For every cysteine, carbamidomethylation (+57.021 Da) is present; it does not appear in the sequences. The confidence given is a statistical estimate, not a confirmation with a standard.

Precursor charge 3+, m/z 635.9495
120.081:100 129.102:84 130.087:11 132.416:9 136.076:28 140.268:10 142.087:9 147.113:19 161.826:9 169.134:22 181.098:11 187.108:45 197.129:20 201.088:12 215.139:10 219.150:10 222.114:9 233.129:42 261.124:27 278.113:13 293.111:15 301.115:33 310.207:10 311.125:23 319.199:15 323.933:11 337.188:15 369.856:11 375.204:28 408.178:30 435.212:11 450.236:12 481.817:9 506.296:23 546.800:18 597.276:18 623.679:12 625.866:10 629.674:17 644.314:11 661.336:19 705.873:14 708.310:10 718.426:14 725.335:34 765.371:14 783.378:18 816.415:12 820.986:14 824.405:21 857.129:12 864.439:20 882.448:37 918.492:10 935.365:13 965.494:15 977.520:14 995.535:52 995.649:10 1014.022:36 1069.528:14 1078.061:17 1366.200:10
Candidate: DGQVNYEEFVQM(+15.99)MTAK [fairly confident, 85%]; else DGQVNYEEFVQMM(+15.99)TAK [doubtful, 10%]
The peaks do not settle the modification site.
Precursor mass error: -0.9 ppm
Share of listed intensity explained: 34%
Backbone bonds with an ion: 7 of 15
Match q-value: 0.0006
Fragment assignments (first sequence): 120.08 -> imm(F); 129.10 -> y1-H2O; 130.09 -> y1-NH3; 136.08 -> imm(Y); 147.11 -> y1; 301.12 -> b3; 319.20 -> y3; 375.20 -> FVQ internal; 450.24 -> y4; 597.28 -> y5; 661.34 -> y6-CH4SO; 708.31 -> y6-NH3; 725.34 -> y6; 824.41 -> y7

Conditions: The protein sample was treated with Asp-N for digestion. MS instrument: Orbitrap Exploris 480 | fragmentation: HCD.